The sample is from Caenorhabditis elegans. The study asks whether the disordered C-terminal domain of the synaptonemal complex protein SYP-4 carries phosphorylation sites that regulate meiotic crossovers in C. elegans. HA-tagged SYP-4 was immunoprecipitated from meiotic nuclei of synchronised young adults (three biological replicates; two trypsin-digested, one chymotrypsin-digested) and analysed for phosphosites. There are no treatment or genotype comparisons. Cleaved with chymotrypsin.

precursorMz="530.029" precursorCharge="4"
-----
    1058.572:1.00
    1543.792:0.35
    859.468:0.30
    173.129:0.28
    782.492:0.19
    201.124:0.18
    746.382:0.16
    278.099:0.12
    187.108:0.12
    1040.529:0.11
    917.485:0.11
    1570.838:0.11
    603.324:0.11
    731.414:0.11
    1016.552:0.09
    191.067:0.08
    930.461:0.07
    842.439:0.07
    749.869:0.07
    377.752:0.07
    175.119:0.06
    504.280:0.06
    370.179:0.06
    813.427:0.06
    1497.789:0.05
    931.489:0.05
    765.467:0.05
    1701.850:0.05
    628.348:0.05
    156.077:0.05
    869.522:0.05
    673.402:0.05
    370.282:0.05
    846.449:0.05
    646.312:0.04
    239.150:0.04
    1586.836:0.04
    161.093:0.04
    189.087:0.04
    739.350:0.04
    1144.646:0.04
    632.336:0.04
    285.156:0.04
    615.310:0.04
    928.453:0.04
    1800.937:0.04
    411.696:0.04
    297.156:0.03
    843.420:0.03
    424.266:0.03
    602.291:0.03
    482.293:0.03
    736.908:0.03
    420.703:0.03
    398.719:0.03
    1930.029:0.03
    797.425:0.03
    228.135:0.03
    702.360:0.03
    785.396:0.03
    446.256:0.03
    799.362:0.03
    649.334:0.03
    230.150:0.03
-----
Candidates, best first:
1) STKVDDAQQKVADKSQNVR: very high
Mods: none | Formula: C86H149N29O33 | Share of listed intensity explained: 18% | Organism: Caenorhabditis elegans
What each peak is:
-----
    1058.572:1.00 (?)
    1543.792:0.35 (?)
    859.468:0.30 (?)
    173.129:0.28 (?)
    782.492:0.19 (?)
    201.124:0.18 (?)
    746.382:0.16 (?)
    278.099:0.12 (?)
    187.108:0.12 (?)
    1040.529:0.11 (?)
    917.485:0.11 (y8)
    1570.838:0.11 (?)
    603.324:0.11 (y5)
    731.414:0.11 (y6)
    1016.552:0.09 (y9)
    191.067:0.08 (?)
    930.461:0.07 (?)
    842.439:0.07 (y15-H2O++)
    749.869:0.07 (?)
    377.752:0.07 (?)
    175.119:0.06 (y1)
    504.280:0.06 (?)
    370.179:0.06 (?)
    813.427:0.06 (?)
    1497.789:0.05 (?)
    931.489:0.05 (?)
    765.467:0.05 (?)
    1701.850:0.05 (y15)
    628.348:0.05 (y11-NH3++)
    156.077:0.05 (?)
    869.522:0.05 (?)
    673.402:0.05 (?)
    370.282:0.05 (?)
    846.449:0.05 (y7)
    646.312:0.04 (b6)
    239.150:0.04 (?)
    1586.836:0.04 (y14)
    161.093:0.04 (a2)
    189.087:0.04 (b2)
    739.350:0.04 (?)
    1144.646:0.04 (y10)
    632.336:0.04 (?)
    285.156:0.04 (?)
    615.310:0.04 (b17+++)
    928.453:0.04 (?)
    1800.937:0.04 (y16)
    411.696:0.04 (?)
    297.156:0.03 (?)
    843.420:0.03 (?)
    424.266:0.03 (?)
    602.291:0.03 (?)
    482.293:0.03 (?)
    736.908:0.03 (?)
    420.703:0.03 (?)
    398.719:0.03 (?)
    1930.029:0.03 (?)
    797.425:0.03 (?)
    228.135:0.03 (?)
    702.360:0.03 (?)
    785.396:0.03 (y14-NH3++)
    446.256:0.03 (?)
    799.362:0.03 (?)
    649.334:0.03 (?)
    230.150:0.03 (?)
-----